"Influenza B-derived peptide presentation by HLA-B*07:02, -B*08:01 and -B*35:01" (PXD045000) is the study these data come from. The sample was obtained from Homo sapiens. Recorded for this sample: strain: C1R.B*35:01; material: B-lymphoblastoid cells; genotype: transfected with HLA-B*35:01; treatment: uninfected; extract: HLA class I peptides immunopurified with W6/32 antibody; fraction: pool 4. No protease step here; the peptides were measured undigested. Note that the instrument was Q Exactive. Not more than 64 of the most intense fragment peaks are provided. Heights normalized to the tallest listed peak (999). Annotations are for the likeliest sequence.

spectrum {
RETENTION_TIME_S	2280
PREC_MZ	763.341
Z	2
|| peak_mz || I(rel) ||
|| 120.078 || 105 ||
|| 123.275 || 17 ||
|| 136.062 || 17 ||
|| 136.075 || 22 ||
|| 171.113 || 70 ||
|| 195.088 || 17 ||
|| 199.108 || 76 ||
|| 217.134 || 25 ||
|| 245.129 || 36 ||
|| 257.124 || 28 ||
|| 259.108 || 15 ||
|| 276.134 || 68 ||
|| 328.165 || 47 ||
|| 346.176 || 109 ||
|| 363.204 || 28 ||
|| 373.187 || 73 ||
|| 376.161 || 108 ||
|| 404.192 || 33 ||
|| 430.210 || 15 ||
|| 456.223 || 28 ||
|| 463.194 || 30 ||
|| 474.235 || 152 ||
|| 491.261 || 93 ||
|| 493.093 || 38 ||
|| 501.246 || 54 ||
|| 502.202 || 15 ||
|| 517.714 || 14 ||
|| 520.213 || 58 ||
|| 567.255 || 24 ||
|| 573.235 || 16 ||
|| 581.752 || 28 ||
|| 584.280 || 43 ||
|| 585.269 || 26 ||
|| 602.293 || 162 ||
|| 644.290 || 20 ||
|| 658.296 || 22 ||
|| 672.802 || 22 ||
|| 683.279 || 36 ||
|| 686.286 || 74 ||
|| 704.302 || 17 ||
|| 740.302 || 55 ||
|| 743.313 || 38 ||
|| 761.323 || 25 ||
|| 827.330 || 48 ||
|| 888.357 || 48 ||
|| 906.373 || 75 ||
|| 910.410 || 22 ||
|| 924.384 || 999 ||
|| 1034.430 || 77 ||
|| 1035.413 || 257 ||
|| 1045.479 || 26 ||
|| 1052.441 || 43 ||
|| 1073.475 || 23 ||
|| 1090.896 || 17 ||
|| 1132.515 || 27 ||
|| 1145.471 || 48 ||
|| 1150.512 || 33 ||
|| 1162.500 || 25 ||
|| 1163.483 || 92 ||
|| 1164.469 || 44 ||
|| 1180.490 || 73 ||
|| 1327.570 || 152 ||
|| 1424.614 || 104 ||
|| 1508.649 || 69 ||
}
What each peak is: y3 +HGY = 376.161, y4 +S = 463.194, y5 +G = 520.213, y6 +Y = 683.279, y7 +G = 740.302, y8 +S = 827.330, y9 +P = 924.384, y10 +Q = 1052.441, y11 +Q = 1180.490, y12 +F = 1327.570, y13 +P = 1424.614, b2 +TP = 199.108, b3 +F = 346.176, b4 +Q = 474.235, b5 +Q = 602.293, b11 = 1150.512, b12^2 +H = 644.290, b13^2 +G = 672.802, y5-H2O = 502.202, y9-H2O = 906.373, y10-H2O = 1034.430, y10-NH3 = 1035.413, y10-H2O^2 = 517.714, y11-H2O = 1162.500, y11-NH3 = 1163.483, y11-H2O^2 = 581.752, y13-NH3^2 = 704.302, b3-H2O = 328.165, b4-H2O = 456.223, b5-H2O = 584.280, b5-NH3 = 585.269, b10-H2O = 1045.479, b11-H2O = 1132.515, a2 = 171.113, internal-HG = 195.088, internal-PF-CO = 217.134, internal-PF = 245.129, internal-QQ = 257.124, internal-FQ = 276.134, internal-PFQ = 373.187, internal-FQQ = 404.192, internal-PFQQ = 501.246, Imm-Y = 136.075
Possible sequences:
- TPFQQPSGYGSHGY: near certain, 99%
Mods: none | Monoisotopic mass: 1524.6634 Da | Intensity explained: 81% | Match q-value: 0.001 | Protein's organism: Homo sapiens